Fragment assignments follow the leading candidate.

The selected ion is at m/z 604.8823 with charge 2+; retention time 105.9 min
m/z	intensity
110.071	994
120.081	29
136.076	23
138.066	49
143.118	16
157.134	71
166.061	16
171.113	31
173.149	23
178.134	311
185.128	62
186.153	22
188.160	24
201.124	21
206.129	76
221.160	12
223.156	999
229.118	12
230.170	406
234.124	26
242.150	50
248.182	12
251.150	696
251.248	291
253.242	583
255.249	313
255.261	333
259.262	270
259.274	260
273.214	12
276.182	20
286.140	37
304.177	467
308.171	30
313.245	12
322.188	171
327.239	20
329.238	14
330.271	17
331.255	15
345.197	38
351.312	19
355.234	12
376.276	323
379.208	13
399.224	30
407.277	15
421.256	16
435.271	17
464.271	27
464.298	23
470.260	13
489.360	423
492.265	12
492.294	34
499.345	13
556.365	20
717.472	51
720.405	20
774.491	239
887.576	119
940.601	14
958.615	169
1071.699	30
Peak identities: 110.071 [Imm-H], 143.118 [int. LG-CO], 157.134 [int. LA-CO], 171.113 [int. LG], 185.128 [int. LA], 201.124 [int. LD-CO], 223.156 [a2], 229.118 [int. LD], 230.170 [whole tag], 242.150 [int. ALG], 251.150 [b2], 286.140 [int. GLD], 304.177 [b3-H2O], 322.188 [b3], 355.234 [int. LALG], 376.276 [y1], 399.224 [int. LGLD], 407.277 [a4], 435.271 [b4], 464.298 [a5], 489.360 [y2], 492.294 [b5], 717.472 [y4], 720.405 [b7], 774.491 [y5], 887.576 [y6], 940.601 [y7-H2O], 958.615 [y7], 1071.699 [y8]
Interpretation: HLALGLDLK[TMT6plex] 0.99
Molecular formula: C53[13C]4H98N13[15N]O14
Mass error: +0.7 ppm
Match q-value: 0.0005
Order not fixed by the main ion series: L6-D7

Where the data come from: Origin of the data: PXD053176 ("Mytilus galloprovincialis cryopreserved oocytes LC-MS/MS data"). Taxon: Mytilus galloprovincialis. Sample conditions: material: oocytes; multiplexed conditions: seawater control, DMSO 1.5 M, ethylene glycol 1.5 M, each cryoprotectant with flash freezing or monitored slow freezing; fraction: 4. Proteolytic enzyme: trypsin. The data come from LTQ Orbitrap Elite.